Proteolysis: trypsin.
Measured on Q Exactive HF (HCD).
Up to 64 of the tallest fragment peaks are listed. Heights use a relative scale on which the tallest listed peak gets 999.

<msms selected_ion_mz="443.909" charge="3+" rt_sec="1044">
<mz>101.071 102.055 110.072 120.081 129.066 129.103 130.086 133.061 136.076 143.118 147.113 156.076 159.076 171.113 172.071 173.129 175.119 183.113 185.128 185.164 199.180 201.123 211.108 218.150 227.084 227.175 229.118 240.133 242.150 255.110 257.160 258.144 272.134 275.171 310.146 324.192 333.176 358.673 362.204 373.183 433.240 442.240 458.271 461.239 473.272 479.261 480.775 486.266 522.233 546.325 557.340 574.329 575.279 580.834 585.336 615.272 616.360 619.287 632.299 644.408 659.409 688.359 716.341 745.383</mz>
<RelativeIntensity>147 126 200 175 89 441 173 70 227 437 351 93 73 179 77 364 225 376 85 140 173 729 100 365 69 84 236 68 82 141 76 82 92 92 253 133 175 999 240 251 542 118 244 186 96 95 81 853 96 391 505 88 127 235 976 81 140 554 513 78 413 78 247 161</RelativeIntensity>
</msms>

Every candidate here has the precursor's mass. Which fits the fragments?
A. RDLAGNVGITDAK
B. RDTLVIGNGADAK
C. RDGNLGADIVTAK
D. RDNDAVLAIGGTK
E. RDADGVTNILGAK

RDTLVIGNGADAK, choice B. Matches among the b and y ions: 4 for A, 11 for B, 3 for C, 5 for D and 4 for E.

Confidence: 99%
Annotated peaks:
585.336: b5
486.266: b4
201.123: y2-NH3
632.299: y7
557.340: a5
129.103: y1-H2O
218.150: y2
147.113: y1
373.183: b3
458.271: a4
461.239: y5
333.176: y3
130.086: y1-NH3
745.383: y8
255.110: b2-NH3
575.279: y6
272.134: b2
615.272: y7-NH3